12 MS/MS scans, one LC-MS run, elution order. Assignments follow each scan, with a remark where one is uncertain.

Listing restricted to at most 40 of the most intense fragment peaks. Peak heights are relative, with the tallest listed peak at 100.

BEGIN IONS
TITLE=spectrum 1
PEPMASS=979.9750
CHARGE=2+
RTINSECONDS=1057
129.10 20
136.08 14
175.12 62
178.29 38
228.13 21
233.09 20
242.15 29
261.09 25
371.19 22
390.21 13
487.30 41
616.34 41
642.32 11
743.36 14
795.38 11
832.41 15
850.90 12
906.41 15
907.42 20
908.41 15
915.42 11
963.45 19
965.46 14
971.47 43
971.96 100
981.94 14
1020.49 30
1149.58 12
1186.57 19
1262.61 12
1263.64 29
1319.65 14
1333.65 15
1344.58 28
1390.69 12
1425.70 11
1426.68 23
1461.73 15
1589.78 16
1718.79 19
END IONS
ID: IQEYYN(+0.98)KLC(+57.02)QEVTNR, probability 35%; IQEYYNKLC(+57.02)QEVTNR picked at isotope +1, probability 20%
Deamidation and a 13C precursor both add about 1 Da.
Fragment annotation for the leading candidate: 175.12 (y1), 390.21 (y3), 906.41 (y7), 1262.61 (y10), 242.15 (b2), 371.19 (b3), 136.08 (Imm-Y)

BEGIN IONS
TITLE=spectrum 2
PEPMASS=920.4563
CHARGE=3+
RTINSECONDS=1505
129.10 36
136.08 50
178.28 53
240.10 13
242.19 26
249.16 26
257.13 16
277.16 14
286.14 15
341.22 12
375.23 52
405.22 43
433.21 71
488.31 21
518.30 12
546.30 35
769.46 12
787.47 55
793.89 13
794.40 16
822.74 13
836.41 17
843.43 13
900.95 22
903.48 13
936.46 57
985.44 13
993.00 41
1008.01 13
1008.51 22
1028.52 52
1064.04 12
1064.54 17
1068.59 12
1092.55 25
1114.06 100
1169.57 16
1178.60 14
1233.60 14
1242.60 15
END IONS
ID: YLQQPDCLLVGTNMDNRLPLENGR, probability 90%
PTMs: none
Chemical formula: C117H191N35O38S2
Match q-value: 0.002
Fragment annotation: 1068.59 (y9), 793.89 (y14 2+), 843.43 (y15 2+), 1008.01 (y18 2+), 1114.06 (y20 2+), 277.16 (b2), 405.22 (b3), 1169.57 (y21-NH3 2+), 1233.60 (y22-NH3 2+), 249.16 (a2), 136.08 (Imm-Y), 794.40 (y14 2+ isotope), 1008.51 (y18 2+ isotope)

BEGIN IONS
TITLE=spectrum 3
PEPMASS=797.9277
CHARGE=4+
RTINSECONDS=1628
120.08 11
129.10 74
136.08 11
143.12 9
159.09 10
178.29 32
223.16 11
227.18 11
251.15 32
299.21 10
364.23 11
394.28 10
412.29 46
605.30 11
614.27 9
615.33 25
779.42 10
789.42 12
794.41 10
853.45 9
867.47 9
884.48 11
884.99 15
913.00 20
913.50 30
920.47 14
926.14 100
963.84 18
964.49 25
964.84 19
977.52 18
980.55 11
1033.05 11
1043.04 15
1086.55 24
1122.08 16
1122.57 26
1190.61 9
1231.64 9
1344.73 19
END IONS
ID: GLKIPGLEHASMEGPIANLSALGTEELRQR picked at isotope +1, probability 90%
PTMs: none
Chemical formula: C137H231N41O44S
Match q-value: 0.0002
Fragment annotation: 779.42 (y14 2+), 884.48 (y16 2+), 913.00 (y17 2+), 977.52 (y18 2+), 1043.04 (y19 2+), 1086.55 (y20 2+), 1122.08 (y21 2+), 1190.61 (y22 2+), 926.14 (y26 3+), 963.84 (y27 3+), 299.21 (b3), 412.29 (b4), 394.28 (b4-H2O), 143.12 (a2), 605.30 (internal PGLEHA), 884.99 (y16 2+ isotope), 913.50 (y17 2+ isotope), 1122.57 (y21 2+ isotope)

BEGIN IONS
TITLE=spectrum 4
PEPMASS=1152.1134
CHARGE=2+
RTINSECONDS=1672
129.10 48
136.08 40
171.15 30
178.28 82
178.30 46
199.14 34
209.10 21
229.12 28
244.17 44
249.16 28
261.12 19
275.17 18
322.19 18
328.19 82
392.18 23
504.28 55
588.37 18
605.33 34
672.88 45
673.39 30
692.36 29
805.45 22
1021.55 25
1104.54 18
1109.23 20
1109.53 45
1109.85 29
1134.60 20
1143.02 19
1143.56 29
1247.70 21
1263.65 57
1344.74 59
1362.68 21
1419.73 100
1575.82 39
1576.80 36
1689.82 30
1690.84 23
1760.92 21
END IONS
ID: VVEITANGVGVELTDLSTPYPK picked at isotope +1, probability 90%; VVEITAN(+0.98)GVGVELTDLSTPYPK, probability 5%
Deamidation and a 13C precursor both add about 1 Da.
PTMs: none
Chemical formula: C103H168N24O35
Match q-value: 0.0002
Fragment annotation for the leading candidate: 244.17 (y2), 504.28 (y4), 605.33 (y5), 692.36 (y6), 805.45 (y7), 1134.60 (y10), 1263.65 (y11), 1419.73 (y13), 1575.82 (y15), 1760.92 (y17), 199.14 (b2), 328.19 (b3), 129.10 (y1-H2O), 1021.55 (b11-H2O), 171.15 (a2), 229.12 (internal VE), 261.12 (internal PY), 136.08 (Imm-Y)

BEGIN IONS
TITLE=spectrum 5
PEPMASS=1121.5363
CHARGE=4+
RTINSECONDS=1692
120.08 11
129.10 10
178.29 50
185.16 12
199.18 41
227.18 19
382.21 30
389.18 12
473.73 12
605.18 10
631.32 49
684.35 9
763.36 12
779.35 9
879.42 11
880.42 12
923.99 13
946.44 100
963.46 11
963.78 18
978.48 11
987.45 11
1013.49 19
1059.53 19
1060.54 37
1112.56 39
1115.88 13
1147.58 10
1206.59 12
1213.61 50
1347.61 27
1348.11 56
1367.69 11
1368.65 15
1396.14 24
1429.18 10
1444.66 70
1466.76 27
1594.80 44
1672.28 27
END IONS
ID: LLEDYEIHVTPGVQPPPPQMGEIISC(+57.02)C(+57.02)GGTFLPSMPHSYK picked at isotope +1, probability 90%
PTMs: carbamidomethylation on C26 and carbamidomethylation on C27
Chemical formula: C200H305N49O60S4
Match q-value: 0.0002
Fragment annotation: 631.32 (y5), 946.44 (y8), 473.73 (y8 2+), 1059.53 (y9), 1206.59 (y10), 1347.61 (y24 2+), 1396.14 (y25 2+), 1444.66 (y26 2+), 227.18 (b2), 763.36 (b6), 1013.49 (b8), 1112.56 (b9), 1213.61 (b10), 1367.69 (b12), 684.35 (b12 2+), 1466.76 (b13), 1594.80 (b14), 129.10 (y1-H2O), 199.18 (a2), 382.21 (internal PGVQ), 120.08 (Imm-F), 1348.11 (y24 2+ isotope)

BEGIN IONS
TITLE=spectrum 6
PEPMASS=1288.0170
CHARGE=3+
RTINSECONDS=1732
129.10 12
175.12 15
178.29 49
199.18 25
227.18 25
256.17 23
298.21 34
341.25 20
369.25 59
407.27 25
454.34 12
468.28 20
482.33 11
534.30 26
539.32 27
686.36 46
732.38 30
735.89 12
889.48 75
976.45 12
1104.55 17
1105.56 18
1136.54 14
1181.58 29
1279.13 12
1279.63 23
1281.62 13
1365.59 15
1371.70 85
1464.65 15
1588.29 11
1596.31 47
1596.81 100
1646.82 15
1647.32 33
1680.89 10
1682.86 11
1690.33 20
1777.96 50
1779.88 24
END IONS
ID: LIAALSTPSQQVQESVASC(+57.02)LPPLVPAVKEDAGGMIQR picked at isotope +1, probability 90%
PTMs: carbamidomethylation on C19
Chemical formula: C167H282N46O54S2
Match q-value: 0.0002
Fragment annotation: 175.12 (y1), 732.38 (y7), 976.45 (y9), 1104.55 (y10), 1371.70 (y13), 686.36 (y13 2+), 735.89 (y14 2+), 1680.89 (y16), 1777.96 (y17), 889.48 (y17 2+), 1596.31 (y30 2+), 1646.82 (y31 2+), 1690.33 (y32 2+), 227.18 (b2), 298.21 (b3), 369.25 (b4), 482.33 (b5), 199.18 (a2), 341.25 (a4), 454.34 (a5), 256.17 (internal IAA), 407.27 (internal PPLV), 1105.56 (y10 isotope), 1596.81 (y30 2+ isotope), 1647.32 (y31 2+ isotope)

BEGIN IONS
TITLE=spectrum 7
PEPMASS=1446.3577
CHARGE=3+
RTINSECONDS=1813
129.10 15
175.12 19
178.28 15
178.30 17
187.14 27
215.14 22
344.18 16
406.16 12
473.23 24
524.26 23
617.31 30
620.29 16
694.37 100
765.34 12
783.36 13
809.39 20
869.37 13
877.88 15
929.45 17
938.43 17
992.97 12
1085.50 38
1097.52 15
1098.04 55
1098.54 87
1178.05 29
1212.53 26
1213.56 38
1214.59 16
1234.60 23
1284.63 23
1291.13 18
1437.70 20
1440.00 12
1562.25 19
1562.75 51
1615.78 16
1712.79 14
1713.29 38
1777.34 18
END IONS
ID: TIEEFYKGEDGENLEILC(+57.02)PLQNQAC(+57.02)VAKFEDGIWYR picked at isotope +2, probability 90%; TIEEFYKGEDGEN(+0.98)LEILC(+57.02)PLQNQAC(+57.02)VAKFEDGIWYR picked at isotope +1, probability 10%
Deamidation and a 13C precursor both add about 1 Da.
PTMs: carbamidomethylation on C18 and carbamidomethylation on C25
Chemical formula: C193H288N48O62S2
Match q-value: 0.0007
Fragment annotation for the leading candidate: 175.12 (y1), 524.26 (y3), 694.37 (y5), 809.39 (y6), 938.43 (y7), 1085.50 (y8), 1284.63 (y10), 992.97 (y16 2+), 1098.04 (y18 2+), 1178.05 (y19 2+), 1234.60 (y20 2+), 1291.13 (y21 2+), 1562.25 (y26 2+), 1712.79 (y29 2+), 215.14 (b2), 344.18 (b3), 473.23 (b4), 620.29 (b5), 783.36 (b6), 1097.52 (b9), 1212.53 (b10), 877.88 (b15 2+), 765.34 (b6-H2O), 869.37 (b15-NH3 2+), 187.14 (a2), 1440.00 (p-NH3 3+), 406.16 (internal EEF), 1098.54 (y18 2+ isotope), 1562.75 (y26 2+ isotope), 1713.29 (y29 2+ isotope)

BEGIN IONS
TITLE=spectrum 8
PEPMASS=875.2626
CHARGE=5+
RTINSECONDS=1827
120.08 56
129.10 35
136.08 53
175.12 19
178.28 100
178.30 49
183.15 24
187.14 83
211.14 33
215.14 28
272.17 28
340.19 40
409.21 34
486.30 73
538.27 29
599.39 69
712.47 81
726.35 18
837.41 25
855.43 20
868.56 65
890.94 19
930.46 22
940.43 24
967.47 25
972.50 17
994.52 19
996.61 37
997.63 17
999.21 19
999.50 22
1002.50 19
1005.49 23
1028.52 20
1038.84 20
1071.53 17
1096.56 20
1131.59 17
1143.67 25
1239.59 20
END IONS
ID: TLPITAHPEVFGLHENADITKDNQETNQLFQGVLLTLPR picked at isotope +2, probability 75%; TLPITAHPEVFGLHENADITKDNQETN(+0.98)QLFQGVLLTLPR picked at isotope +1, probability 5%; TLPITAHPEVFGLHENADITKDN(+0.98)QETNQLFQGVLLTLPR picked at isotope +1, probability 5%
Deamidation and a 13C precursor both add about 1 Da.
Fragment annotation for the leading candidate: 175.12 (y1), 272.17 (y2), 486.30 (y4), 599.39 (y5), 712.47 (y6), 868.56 (y8), 996.61 (y9), 215.14 (b2), 1028.52 (b19 2+), 1038.84 (b28 3+), 187.14 (a2), 183.15 (internal LP-CO), 211.14 (internal LP), 120.08 (Imm-F)

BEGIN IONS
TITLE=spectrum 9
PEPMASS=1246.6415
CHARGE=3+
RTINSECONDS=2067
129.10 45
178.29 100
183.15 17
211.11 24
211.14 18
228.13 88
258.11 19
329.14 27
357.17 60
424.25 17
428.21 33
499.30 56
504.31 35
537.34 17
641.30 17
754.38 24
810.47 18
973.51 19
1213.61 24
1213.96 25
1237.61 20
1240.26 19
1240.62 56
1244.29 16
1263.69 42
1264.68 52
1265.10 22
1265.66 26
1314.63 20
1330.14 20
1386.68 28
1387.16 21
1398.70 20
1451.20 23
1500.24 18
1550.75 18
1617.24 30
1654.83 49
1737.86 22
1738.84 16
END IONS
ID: VQEAPLVNILYSSSQLN(+0.98)DLSQGDPIQDQFLFKK picked at isotope +2, probability 45%; VQEAPLVNILYSSSQLNDLSQGDPIQ(+0.98)DQFLFKK picked at isotope +2, probability 20%; VQEAPLVNILYSSSQ(+0.98)LNDLSQGDPIQDQFLFKK picked at isotope +2, probability 10%; VQEAPLVNILYSSSQLNDLSQ(+0.98)GDPIQDQFLFKK picked at isotope +2, probability 10%
Fragment annotation for the leading candidate: 810.47 (y6), 1263.69 (y10), 1330.14 (y23 2+), 1386.68 (y24 2+), 1500.24 (y26 2+), 1654.83 (y29 2+), 228.13 (b2), 357.17 (b3), 428.21 (b4), 129.10 (y1-H2O), 211.11 (b2-NH3), 329.14 (internal QEA), 424.25 (internal PLVN), 537.34 (internal PLVNI), 1264.68 (y10 isotope)

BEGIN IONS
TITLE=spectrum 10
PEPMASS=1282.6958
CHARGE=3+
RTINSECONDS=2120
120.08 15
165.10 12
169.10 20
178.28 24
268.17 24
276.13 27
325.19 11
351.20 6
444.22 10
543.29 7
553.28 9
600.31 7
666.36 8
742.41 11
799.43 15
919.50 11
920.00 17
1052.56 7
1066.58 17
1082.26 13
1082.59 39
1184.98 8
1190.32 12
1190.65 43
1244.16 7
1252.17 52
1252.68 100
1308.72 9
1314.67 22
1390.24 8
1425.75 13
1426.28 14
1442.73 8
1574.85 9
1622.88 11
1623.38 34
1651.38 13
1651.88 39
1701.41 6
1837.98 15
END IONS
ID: FQPAVGPPSLAYLPPVMQLPGLKQPENGGTWLTLAR picked at isotope +2, probability 90%
PTMs: none
Chemical formula: C179H279N45O47S
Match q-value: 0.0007
Fragment annotation: 1314.67 (y12), 1442.73 (y13), 1837.98 (y17), 919.50 (y17 2+), 1252.17 (y23 2+), 1308.72 (y24 2+), 1390.24 (y25 2+), 1425.75 (y26 2+), 1622.88 (y30 2+), 1651.38 (y31 2+), 1190.32 (y34 3+), 276.13 (b2), 444.22 (b4), 543.29 (b5), 600.31 (b6), 742.41 (y6-NH3), 268.17 (internal PAV), 325.19 (internal PAVG), 351.20 (internal VGPP), 553.28 (internal PPVMQ), 666.36 (internal PPVMQL), 120.08 (Imm-F), 920.00 (y17 2+ isotope), 1190.65 (y34 3+ isotope), 1252.68 (y23 2+ isotope), 1623.38 (y30 2+ isotope), 1651.88 (y31 2+ isotope)

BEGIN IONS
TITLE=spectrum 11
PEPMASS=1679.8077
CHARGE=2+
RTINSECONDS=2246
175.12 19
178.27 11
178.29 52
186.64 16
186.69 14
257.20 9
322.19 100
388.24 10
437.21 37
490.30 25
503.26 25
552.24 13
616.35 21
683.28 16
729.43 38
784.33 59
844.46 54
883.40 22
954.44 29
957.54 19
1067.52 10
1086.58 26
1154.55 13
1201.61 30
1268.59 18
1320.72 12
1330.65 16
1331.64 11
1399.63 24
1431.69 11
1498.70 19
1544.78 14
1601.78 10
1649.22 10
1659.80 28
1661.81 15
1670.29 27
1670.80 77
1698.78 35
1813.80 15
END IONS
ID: KKMDLIDLEDETIDAEVMNSLAVTMDDFR picked at isotope +1, probability 99%
PTMs: none
Chemical formula: C142H233N35O52S3
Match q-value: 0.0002
Fragment annotation: 175.12 (y1), 322.19 (y2), 437.21 (y3), 552.24 (y4), 683.28 (y5), 784.33 (y6), 883.40 (y7), 954.44 (y8), 1067.52 (y9), 1154.55 (y10), 1268.59 (y11), 1399.63 (y12), 1498.70 (y13), 1698.78 (y15), 1813.80 (y16), 257.20 (b2), 388.24 (b3), 503.26 (b4), 616.35 (b5), 729.43 (b6), 844.46 (b7), 957.54 (b8), 1086.58 (b9), 1201.61 (b10), 1330.65 (b11), 1431.69 (b12), 1544.78 (b13), 1659.80 (b14), 1670.29 (p-H2O 2+), 1670.80 (p-NH3 2+)

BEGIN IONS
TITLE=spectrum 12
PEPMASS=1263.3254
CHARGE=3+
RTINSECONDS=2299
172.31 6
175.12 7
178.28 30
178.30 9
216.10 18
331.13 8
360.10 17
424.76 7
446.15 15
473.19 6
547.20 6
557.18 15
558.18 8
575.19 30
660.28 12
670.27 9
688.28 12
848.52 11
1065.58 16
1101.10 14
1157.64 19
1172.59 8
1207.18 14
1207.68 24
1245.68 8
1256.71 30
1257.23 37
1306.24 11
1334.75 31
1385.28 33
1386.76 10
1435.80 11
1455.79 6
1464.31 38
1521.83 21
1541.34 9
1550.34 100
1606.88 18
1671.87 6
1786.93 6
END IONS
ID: SQDDEIGDGTTGVVVLAGALLEEAEQLLDRGIHPIR picked at isotope +1, probability 99%
PTMs: none
Chemical formula: C162H268N46O58
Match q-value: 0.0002
Fragment annotation: 175.12 (y1), 848.52 (y7), 424.76 (y7 2+), 1065.58 (y19 2+), 1101.10 (y20 2+), 1157.64 (y21 2+), 1207.18 (y22 2+), 1256.71 (y23 2+), 1306.24 (y24 2+), 1334.75 (y25 2+), 1385.28 (y26 2+), 1435.80 (y27 2+), 1464.31 (y28 2+), 1521.83 (y29 2+), 1550.34 (y30 2+), 1606.88 (y31 2+), 216.10 (b2), 331.13 (b3), 446.15 (b4), 575.19 (b5), 688.28 (b6), 1455.79 (y28-NH3 2+), 1541.34 (y30-H2O 2+), 557.18 (b5-H2O), 670.27 (b6-H2O), 660.28 (a6), 360.10 (internal DDE), 473.19 (internal DDEI)

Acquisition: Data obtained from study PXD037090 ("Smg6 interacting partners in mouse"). Taxon: Mus musculus. The sample: material: chromatoid body from testis; genotype: control (Smg6 floxed, Ngn3-Cre negative); extract: DDX4 immunoprecipitation (chromatoid body isolation). Protein digestion was performed with trypsin. Which instrument and fragmentation? LTQ Orbitrap Elite and HCD.